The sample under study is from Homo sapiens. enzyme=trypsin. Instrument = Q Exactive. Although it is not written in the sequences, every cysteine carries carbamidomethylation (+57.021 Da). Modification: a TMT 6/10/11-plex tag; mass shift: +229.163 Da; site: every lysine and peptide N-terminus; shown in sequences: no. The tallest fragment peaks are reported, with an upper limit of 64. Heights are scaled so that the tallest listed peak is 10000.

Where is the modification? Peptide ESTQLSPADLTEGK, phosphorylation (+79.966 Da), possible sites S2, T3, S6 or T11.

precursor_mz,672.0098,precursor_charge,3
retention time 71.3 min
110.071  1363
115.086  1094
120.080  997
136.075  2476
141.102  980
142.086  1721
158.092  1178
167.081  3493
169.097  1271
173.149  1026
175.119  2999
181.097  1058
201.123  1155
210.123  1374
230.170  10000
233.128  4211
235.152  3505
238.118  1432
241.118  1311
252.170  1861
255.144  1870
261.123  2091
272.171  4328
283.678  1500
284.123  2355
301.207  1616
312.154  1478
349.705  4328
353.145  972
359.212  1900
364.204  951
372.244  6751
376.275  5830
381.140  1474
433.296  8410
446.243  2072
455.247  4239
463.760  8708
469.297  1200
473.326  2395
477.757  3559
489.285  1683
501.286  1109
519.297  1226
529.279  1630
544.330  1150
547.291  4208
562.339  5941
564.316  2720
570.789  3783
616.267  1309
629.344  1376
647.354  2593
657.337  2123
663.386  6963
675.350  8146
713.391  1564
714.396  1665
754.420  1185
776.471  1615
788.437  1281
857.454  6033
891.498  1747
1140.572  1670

For b3+ at 547.291, b4+ at 675.350 and b5+ at 788.437, S6 gives a match and placement on T3 gives none. Judged by b2+ at 446.243, b3+ at 547.291 and b4+ at 675.350, the fit is to S6 and not to S2. Evidence: y4+ at 663.386, y5+ at 776.471 and y6+ at 891.498. Fits S6. Does not fit T11. S6 bears the modification, and the peptide is ESTQLS[Phospho]PADLTEGK.

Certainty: 0.99
Fragment assignments: 230.170: cleaved tag, 284.123: internal PAD, 359.212: b1+, 376.275: y1+, 433.296: y2+, 446.243: b2+, 519.297: a3+, 529.279: b3-H2O+, 544.330: y3-H2O+, 547.291: b3+, 562.339: y3+, 647.354: a4+, 657.337: b4-H2O+, 663.386: y4+, 675.350: b4+, 776.471: y5+, 788.437: b5+, 857.454: b6-H3PO4+, 891.498: y6+, 1140.572: b9-H3PO4+